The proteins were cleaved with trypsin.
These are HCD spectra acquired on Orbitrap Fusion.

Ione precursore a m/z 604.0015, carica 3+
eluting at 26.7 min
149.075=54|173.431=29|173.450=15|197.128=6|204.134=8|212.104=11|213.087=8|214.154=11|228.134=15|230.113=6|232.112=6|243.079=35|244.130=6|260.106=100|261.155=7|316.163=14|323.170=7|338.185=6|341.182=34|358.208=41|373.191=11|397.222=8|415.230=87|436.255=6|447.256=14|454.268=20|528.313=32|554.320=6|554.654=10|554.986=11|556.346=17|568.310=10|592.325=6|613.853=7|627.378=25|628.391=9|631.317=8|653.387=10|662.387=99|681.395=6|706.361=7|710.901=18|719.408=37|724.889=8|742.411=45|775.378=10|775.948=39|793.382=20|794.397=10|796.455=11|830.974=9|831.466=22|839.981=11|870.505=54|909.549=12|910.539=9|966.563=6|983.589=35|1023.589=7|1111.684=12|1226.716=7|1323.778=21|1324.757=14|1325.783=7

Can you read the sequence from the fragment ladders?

The precursor ion at m/z 604.0015 carries charge 3+, so its neutral mass is 1808.983 Da.

From a start of water plus a proton (19.018), the y ions read from the C-terminal end:
y2 204.134: +185.116 = perhaps G + K (order unknown)
y3 261.155: +57.021 = G
y4 358.208: +97.053 = P
y5 415.230: +57.022 = G
y6 528.313: +113.083 = L/I
y7 627.378: +99.065 = V
y8 742.411: +115.033 = D
y9 870.505: +128.094 = K
y10 983.589: +113.084 = L/I
y11 1111.684: +128.095 = K
y12 1226.716: +115.032 = D
y13 1323.778: +97.062 = P
End of the y ladder to MH+: 486.21 = an unresolved gap

b-ion ladder, read starting at the N-terminus, from a single proton (1.007):
b2 260.106: +259.099 = perhaps C + R, or M + Q (order unknown)
b3 373.191: +113.085 = L/I

b 373.191 plus y 1323.778 differs from the neutral mass plus two protons by 114.03 = N

Sequence with mass gaps: <gap 259.099>LNPDKLKDVLGPG<gap 185.116>. Mass does not tell L from I, so L stands for either.

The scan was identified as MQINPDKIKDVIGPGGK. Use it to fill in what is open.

The gap of 259.099 is MQ, calculated 259.099.
The gap of 185.116 is GK, calculated 185.116.
Whole peptide: calculated 1808.982 Da, measured 1808.983.

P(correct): 0.99
Identified fragments: 204.134 is y2, 212.104 is internal NP, 213.087 is internal PD, 228.134 is internal IN, 232.112 is a2, 243.079 is b2-NH3, 244.130 is y3-NH3, 260.106 is b2, 261.155 is y3, 341.182 is y4-NH3, 358.208 is y4, 373.191 is b3, 415.230 is y5, 454.268 is internal PDKI, 528.313 is y6, 556.346 is y11²⁺, 613.853 is y12²⁺, 627.378 is y7, 653.387 is y13-H2O²⁺, 662.387 is y13²⁺, 710.901 is y14-NH3²⁺, 719.408 is y14²⁺, 742.411 is y8, 775.948 is y15²⁺, 830.974 is y16-H2O²⁺, 831.466 is y16-NH3²⁺, 839.981 is y16²⁺, 870.505 is y9, 966.563 is y10-NH3, 983.589 is y10, 1111.684 is y11, 1226.716 is y12, 1323.778 is y13